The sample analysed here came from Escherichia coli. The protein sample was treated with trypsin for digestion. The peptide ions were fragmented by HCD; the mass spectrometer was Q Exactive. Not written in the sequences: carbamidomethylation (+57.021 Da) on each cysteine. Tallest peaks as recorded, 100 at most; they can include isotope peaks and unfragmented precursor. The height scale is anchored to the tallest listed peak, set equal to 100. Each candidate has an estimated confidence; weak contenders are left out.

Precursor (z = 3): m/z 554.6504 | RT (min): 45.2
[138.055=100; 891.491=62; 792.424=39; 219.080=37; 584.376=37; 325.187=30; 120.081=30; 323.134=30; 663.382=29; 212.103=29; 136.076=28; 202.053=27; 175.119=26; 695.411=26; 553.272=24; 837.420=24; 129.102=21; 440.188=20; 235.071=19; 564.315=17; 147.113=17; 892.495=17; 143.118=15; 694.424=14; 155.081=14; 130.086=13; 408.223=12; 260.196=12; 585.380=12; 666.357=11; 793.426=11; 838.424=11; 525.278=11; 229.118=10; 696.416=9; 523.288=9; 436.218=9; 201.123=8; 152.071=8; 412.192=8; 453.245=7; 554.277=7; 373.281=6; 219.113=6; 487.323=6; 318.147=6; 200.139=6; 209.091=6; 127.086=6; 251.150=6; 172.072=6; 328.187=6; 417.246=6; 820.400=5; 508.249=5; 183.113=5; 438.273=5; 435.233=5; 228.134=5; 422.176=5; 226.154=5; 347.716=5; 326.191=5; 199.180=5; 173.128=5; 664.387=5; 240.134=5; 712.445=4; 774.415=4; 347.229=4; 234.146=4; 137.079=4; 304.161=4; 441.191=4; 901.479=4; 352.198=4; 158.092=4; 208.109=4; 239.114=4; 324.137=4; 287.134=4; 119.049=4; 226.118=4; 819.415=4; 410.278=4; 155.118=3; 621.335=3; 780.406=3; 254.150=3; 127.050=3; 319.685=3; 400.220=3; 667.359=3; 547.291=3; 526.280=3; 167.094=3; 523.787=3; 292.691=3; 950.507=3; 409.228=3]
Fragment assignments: 129.10 -> y1-H2O+, 130.09 -> y1-NH3+, 147.11 -> y1+, 260.20 -> y2+, 292.69 -> y5++, 373.28 -> y3+, 412.19 -> a4+, 422.18 -> b4-H2O+, 440.19 -> b4+, 441.19 -> b4+ 13C, 487.32 -> y4+, 584.38 -> y5+, 585.38 -> y5+ 13C, 666.36 -> b6+, 667.36 -> b6+ 13C, 695.41 -> y6-NH3+, 696.42 -> y6-NH3+ 13C, 780.41 -> b7+, 819.42 -> b8-H2O+, 820.40 -> b8-NH3+, 837.42 -> b8+, 838.42 -> b8+ 13C, 950.51 -> b9+
First choice: SNTHLINGIQPNLLK [99%]
Calculated monoisotopic mass: 1660.9261 Da | Bond coverage: 10 of 14 | Protein match: NADH-quinone oxidoreductase subunit F (nuoF, P31979) | Protein's organism: Escherichia coli | Residues whose order the peaks leave open: S1-H4